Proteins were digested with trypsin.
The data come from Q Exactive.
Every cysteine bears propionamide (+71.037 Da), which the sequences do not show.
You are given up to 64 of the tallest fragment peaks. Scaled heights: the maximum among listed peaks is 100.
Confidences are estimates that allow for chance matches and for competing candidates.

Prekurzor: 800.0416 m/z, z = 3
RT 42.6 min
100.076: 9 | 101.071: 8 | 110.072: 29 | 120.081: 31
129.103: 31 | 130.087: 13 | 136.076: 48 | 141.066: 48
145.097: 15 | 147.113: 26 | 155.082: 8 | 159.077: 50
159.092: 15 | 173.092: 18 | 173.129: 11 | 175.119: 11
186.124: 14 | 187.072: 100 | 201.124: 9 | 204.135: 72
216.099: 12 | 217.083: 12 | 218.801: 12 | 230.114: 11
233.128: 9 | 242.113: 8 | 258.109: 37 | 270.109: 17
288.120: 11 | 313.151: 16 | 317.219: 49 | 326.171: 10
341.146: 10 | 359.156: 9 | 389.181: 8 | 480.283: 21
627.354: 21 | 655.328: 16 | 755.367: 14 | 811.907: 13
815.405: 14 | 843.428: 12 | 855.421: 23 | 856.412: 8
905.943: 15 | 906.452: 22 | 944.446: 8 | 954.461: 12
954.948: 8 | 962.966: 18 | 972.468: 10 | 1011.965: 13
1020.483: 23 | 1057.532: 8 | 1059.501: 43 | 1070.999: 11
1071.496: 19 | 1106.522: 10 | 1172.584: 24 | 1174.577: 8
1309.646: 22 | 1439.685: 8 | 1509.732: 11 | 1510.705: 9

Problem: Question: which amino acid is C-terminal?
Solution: K, lysine.

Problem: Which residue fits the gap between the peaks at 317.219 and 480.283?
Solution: That is a gap of 163.064, so it matches tyrosine (Y) (residue mass 163.063).

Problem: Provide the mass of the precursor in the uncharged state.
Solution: Neutral mass = 3 × (m/z − 1.00728) = 2397.103 Da.

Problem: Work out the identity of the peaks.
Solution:
m/z 147.113: y1 +K
m/z 204.135: y2 +G
m/z 317.219: y3 +L
m/z 480.283: y4 +Y
m/z 627.354: y5 +F
m/z 843.428: y7 +TD
m/z 972.468: y8 +E
m/z 1059.501: y9 +S
m/z 1172.584: y10 +L
m/z 1309.646: y11 +H
m/z 655.328: y11^2
m/z 1509.732: y13 +AE
m/z 755.367: y13^2
m/z 811.907: y14^2 +L
m/z 855.421: y15^2 +S
m/z 905.943: y16^2 +T
m/z 962.966: y17^2 +N
m/z 1020.483: y18^2 +D
m/z 1070.999: y19^2 +T
m/z 1106.522: y20^2 +A
m/z 187.072: b2 +AD
m/z 258.109: b3 +A
m/z 359.156: b4 +T
m/z 129.103: y1-18
m/z 130.087: y1-17
m/z 186.124: y2-18
m/z 954.461: y8-18
m/z 1011.965: y18-17^2
m/z 341.146: b4-18
m/z 159.077: a2
m/z 230.114: a3
m/z 145.097: internal AT-28
m/z 155.082: internal AT-18
m/z 173.092: internal AT
m/z 173.129: internal SL-28
m/z 201.124: internal SL
m/z 216.099: internal NT
m/z 217.083: internal TD
m/z 270.109: internal DAT-18
m/z 288.120: internal DAT
m/z 110.072: immonium H
m/z 120.081: immonium F
m/z 136.076: immonium Y
m/z 906.452: y16^2 iso1
m/z 1071.496: y19^2 iso1

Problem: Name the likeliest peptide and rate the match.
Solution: ADATDNTSLAEHLSETDFYLGK
Chance of being right: 99%

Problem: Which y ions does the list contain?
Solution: y1, y2, y3, y4, y5, y7, y8, y9, y10, y11, y13, y14, y15, y16, y17, y18, y19 and y20.